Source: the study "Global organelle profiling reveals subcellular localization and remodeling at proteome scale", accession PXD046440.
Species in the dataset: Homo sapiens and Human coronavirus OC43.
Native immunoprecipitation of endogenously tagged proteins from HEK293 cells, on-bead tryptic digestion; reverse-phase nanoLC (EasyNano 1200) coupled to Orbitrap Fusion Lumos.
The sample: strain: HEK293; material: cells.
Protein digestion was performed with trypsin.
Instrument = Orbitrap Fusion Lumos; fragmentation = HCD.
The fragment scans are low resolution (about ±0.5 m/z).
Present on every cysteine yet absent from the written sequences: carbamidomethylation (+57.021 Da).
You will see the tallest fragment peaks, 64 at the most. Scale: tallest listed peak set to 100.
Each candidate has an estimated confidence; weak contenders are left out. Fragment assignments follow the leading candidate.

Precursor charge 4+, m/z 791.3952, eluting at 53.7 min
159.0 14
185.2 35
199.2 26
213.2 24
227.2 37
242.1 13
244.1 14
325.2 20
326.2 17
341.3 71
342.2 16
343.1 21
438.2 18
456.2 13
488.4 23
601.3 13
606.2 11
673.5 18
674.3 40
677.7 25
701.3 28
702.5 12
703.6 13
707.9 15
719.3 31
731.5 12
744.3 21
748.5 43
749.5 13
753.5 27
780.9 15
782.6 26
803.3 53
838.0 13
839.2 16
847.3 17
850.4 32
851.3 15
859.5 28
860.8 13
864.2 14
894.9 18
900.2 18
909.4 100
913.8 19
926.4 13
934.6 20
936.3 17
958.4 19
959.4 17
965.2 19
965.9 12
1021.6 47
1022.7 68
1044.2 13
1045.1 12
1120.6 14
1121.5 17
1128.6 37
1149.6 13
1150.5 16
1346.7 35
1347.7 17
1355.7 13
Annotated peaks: 244.1 y2 +PK; 341.3 y3 +P; 488.4 y4 +F; 601.3 y5 +I; 748.5 y6 +F; 934.6 y8 +SV; 1021.6 y9 +S; 1120.6 y10 +V; 1346.7 y12 +PE; 213.2 b2 +IV; 958.4 b8; 859.5 b14(2+); 909.4 b15(2+) +V; 227.2 y2-17; 731.5 y6-17; 850.4 b14-18(2+); 1149.6 b20-18(2+); 185.2 a2; 900.2 b15-18(2+) or y23(3+); 749.5 y6 isotope; 1347.7 y12 isotope
Suggested sequence: IVPRDCGCKPCICTVPEVSSVFIFPPK
Est. probability: 99%
Elemental formula: C140H224N36O39S4 | Calculated mass: 3161.5534 Da | Precursor error: -0.5 ppm | Bonds covered: 12 of 26 | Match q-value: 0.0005 | Measured neutral mass: 3161.552 Da | Stretches of unproven order: I1-V2, P3-C8, K9-T14, P16-E17, S20-V21, P26-K27